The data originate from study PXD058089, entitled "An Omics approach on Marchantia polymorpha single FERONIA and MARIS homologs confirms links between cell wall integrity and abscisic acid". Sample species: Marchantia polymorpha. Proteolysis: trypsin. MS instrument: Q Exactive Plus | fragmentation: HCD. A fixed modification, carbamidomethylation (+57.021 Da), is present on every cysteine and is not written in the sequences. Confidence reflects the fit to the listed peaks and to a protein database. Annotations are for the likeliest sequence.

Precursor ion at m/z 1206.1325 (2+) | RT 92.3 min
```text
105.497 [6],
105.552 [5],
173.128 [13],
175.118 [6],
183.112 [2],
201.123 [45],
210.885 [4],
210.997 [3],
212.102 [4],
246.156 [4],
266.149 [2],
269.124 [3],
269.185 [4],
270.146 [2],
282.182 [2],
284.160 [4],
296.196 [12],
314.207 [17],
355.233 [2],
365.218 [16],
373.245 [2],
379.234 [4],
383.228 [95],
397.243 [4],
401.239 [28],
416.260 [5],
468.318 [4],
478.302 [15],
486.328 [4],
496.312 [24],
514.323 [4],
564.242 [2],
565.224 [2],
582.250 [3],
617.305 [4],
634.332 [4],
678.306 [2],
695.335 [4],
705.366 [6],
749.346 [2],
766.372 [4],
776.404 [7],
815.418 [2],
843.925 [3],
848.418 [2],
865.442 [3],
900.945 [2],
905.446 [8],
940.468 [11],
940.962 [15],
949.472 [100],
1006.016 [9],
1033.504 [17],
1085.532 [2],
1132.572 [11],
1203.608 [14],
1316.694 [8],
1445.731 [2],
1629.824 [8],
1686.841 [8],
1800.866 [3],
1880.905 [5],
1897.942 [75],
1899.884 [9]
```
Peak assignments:
175.12 → y_1 +R
246.16 → y_2 +A
416.26 → y_4 +GL
634.33 → y_5 +W(diox)
705.37 → y_6 +A
776.40 → y_7 +A
905.45 → y_8 +E
1033.50 → y_9 +Q
1132.57 → y_10 +V
1203.61 → y_11 +A
1316.69 → y_12 +L
1445.73 → y_13 +E
1629.82 → y_15 +PS
815.42 → y_15++
1686.84 → y_16 +G
843.93 → y_16++
900.95 → y_17++ +N
1897.94 → y_18 +P
949.47 → y_18++
1006.02 → y_19++ +I
201.12 → b_2 +TV
314.21 → b_3 +I
401.24 → b_4 +S
514.32 → b_5 +I
617.31 → y_5-NH3
1880.91 → y_18-NH3
940.47 → y_18-H2O++
940.96 → y_18-NH3++
183.11 → b_2-H2O
296.20 → b_3-H2O
383.23 → b_4-H2O
496.31 → b_5-H2O
173.13 → a_2
373.25 → a_4
486.33 → a_5
212.10 → internal-PN
269.12 → internal-PNG
582.25 → internal-PNGPSE
Best hit: TVISIPNGPSELAVQEAAW(diox)GLAR (confidence 90%)
Modified residues: dioxidation on W19
Formula: C106H171N29O35
Monoisotopic mass: 2410.2492 Da
Share of listed intensity explained: 84%
Cleavages seen: 19 of 22
Observed mass: 2410.250 Da
Residues the ladder does not order: T1-V2, P9-S10, G20-L21